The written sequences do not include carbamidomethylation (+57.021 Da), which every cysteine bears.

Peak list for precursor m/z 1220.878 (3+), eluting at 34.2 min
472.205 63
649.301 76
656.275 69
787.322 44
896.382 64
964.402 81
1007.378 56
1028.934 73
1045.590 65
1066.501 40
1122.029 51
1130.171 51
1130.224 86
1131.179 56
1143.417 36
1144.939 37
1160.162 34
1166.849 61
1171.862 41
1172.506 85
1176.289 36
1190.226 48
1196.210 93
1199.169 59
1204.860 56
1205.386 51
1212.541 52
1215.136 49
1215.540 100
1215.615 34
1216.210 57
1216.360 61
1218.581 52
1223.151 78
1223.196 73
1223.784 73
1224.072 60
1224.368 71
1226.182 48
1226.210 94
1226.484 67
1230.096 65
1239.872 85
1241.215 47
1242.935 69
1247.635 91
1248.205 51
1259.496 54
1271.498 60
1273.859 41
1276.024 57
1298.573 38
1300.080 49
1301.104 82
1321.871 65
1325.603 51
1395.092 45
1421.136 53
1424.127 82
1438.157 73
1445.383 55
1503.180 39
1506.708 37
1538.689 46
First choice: CIHSSAMPQNYQ[+0.9840]DSLGHEVIVNNQCSTNSLQK
Probability correct: 0.15
Lower-ranked matches: CIHSSAMPQNYQDSLGHEVIVNN[+0.9840]QCSTNSLQK 0.15; CIHSSAMPQN[+0.9840]YQDSLGHEVIVNNQCSTNSLQK 0.10; CIHSSAMPQ[+0.9840]NYQDSLGHEVIVNNQCSTNSLQK 0.05; another sequence or form 0.55
Fragment assignments, assuming the first:
656.275 → b6
787.322 → b7
964.402 → b17^2
1028.934 → b18^2
1122.029 → y20^2
1271.498 → b11-18
1298.573 → b23^2
1503.180 → y26^2
1538.689 → y27^2

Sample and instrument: Conditions of this sample: organism: Macaca fascicularis; material: sperm. Protein cleavage by trypsin. The mass spectrometer was timsTOF Pro.